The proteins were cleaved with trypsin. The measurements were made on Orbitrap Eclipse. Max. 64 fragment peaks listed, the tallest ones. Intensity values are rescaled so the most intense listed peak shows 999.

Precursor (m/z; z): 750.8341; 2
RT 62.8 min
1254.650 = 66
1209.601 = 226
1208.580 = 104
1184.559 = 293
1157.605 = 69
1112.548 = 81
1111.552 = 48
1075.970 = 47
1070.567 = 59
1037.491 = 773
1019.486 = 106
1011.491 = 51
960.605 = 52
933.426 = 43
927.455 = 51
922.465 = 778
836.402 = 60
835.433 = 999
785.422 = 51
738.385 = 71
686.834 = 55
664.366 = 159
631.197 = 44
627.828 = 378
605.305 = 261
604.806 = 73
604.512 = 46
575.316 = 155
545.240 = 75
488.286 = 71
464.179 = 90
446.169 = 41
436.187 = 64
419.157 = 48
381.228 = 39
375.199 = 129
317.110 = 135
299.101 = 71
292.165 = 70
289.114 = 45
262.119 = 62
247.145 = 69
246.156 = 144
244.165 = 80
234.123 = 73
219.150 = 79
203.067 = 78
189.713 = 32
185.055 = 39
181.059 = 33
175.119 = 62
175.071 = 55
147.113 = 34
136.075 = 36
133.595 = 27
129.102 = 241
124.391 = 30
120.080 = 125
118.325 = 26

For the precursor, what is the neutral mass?
Applying (m/z − 1.00728) × 2 yields 1499.654 Da.

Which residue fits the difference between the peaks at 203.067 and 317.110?
With a residue mass of 114.043, asparagine (N) matches the gap of 114.043.

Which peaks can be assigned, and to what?
175.119: y1, 246.156: y2, 375.199: y3, 488.286: y4, 575.316: y5, 738.385: y6, 835.433: y7, 922.465: y8, 1037.491: y9, 1184.559: y10, 203.067: b2, 317.110: b3, 464.179: b4, 1019.486: y9-18, 185.055: b2-18, 299.101: b3-18, 446.169: b4-18, 175.071: a2, 289.114: a3, 436.187: a4, 234.123: int NF-28, 262.119: int NF, 120.080: imm(F), 136.075: imm(Y)

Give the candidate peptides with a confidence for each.
DSNFDSPYSLEAR (confidence 0.99)

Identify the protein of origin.
Protein phosphatase (KIW84_054374, A0A9D5AHD3, Pisum sativum), residues 263 to 275.

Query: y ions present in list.
y1, y2, y3, y4, y5, y6, y7, y8, y9 and y10.

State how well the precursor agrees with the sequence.
The computed m/z is 750.8337; the error is therefore +0.5 ppm.

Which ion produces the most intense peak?
Identity of m/z 835.433: y7 - the last 7 residues (PYSLEAR), charge 1+.